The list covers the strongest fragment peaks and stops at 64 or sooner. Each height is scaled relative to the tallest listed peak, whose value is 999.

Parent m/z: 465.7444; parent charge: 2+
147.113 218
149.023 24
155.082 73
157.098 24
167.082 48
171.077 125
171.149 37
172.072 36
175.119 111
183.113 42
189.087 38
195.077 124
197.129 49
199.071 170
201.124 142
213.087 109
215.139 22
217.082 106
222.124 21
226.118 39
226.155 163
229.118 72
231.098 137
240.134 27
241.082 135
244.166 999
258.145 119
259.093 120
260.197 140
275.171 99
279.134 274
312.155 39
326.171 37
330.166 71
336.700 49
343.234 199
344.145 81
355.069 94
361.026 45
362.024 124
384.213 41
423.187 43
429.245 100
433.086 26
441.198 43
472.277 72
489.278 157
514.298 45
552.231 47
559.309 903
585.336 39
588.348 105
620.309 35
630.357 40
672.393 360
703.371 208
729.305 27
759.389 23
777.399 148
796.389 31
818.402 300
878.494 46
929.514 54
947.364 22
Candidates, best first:
#1 EEISEVPK 99%
Modified residues: none; Chemical formula: C40H67N9O16; Calculated mass: 929.4706 Da; Intensity explained: 56%; Bonds covered: 6 of 7; Protein: SWI/SNF complex subunit SMARCC2 (Smarcc2, Q6PDG5); Residues: 788-795; Precursor neutral mass: 929.474 Da
Peak identities: 147.113 -> y1 | 183.113 -> int IS-18 | 189.087 -> int SE-28 | 197.129 -> int VP | 199.071 -> int SE-18 | 201.124 -> int IS | 217.082 -> int SE | 226.155 -> y2-18 | 229.118 -> int EV | 231.098 -> a2 | 241.082 -> b2-18 | 244.166 -> y2 | 259.093 -> b2 | 312.155 -> int EIS-18 | 326.171 -> int EVP | 330.166 -> int EIS | 336.700 -> y6^2+ | 343.234 -> y3 | 441.198 -> b4-18 | 472.277 -> y4 | 559.309 -> y5 | 672.393 -> y6

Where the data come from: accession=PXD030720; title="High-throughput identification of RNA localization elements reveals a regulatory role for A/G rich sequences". Organism: Mus musculus. Sample details: material: RNA pull-down eluate from differentiated neuronal cell lysate; extract: desthiobiotinylated RNA affinity purification. Peptides were generated by digestion with trypsin. Note that the instrument was Q Exactive HF. Fragment m/z values are singly charged equivalents where a charge could be assigned, and as recorded otherwise.